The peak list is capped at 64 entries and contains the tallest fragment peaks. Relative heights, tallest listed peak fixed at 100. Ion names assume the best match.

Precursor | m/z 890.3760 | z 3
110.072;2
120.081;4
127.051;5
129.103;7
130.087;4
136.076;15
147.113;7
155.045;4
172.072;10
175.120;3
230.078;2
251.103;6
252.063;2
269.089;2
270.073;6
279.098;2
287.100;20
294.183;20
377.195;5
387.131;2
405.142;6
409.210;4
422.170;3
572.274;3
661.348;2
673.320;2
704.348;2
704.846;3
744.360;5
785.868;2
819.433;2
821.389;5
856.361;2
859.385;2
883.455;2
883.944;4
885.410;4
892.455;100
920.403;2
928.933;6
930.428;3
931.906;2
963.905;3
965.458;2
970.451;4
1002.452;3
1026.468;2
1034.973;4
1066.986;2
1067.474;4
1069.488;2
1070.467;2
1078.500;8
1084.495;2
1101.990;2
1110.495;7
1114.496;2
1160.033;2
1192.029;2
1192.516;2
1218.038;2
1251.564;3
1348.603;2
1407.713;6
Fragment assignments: 147.113: y1 +K, 294.183: y2 +F, 409.210: y3 +D, 572.274: y4 +Y, 673.320: y5 +T, 744.360: y6 +A, 859.385: y7 +D, 930.428: y8 +A, 1067.474: y9 +H, 1251.564: y11 +PS, 704.348: y12 2+ +R, 785.868: y13 2+ +Y, 821.389: y14 2+ +A, 885.410: y15 2+ +Q, 928.933: y16 2+ +S, 1002.452: y17 2+ +M(ox), 1066.986: y18 2+ +E, 1110.495: y19 2+ +S, 1192.029: y20 2+ +Y, 172.072: b2 +GN, 287.100: b3 +D, 129.103: y1-H2O, 130.087: y1-NH3, 970.451: y17-CH4SO 2+, 1034.973: y18-CH4SO 2+, 1101.990: y19-NH3 2+, 155.045: b2-NH3, 269.089: b3-H2O, 270.073: b3-NH3, 230.078: internal ND, 251.103: internal YS, 279.098: internal DY, 110.072: immonium H, 120.081: immonium F, 136.076: immonium Y, 704.846: y12 2+ isotope
Suggested sequence: GNDYSEM(ox)SQAYRPSHADATYDFK
P(correct): 0.99
Mods: oxidation on M7
Molecular formula: C114H161N31O42S
Calculated monoisotopic mass: 2668.1136 Da
Share of listed intensity explained: 51%
Cleavages seen: 20 of 22
Measured neutral mass: 2668.106 Da
Residues the ladder does not order: G1-N2, P13-S14

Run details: Proteins were digested with trypsin. The method of fragmentation was HCD.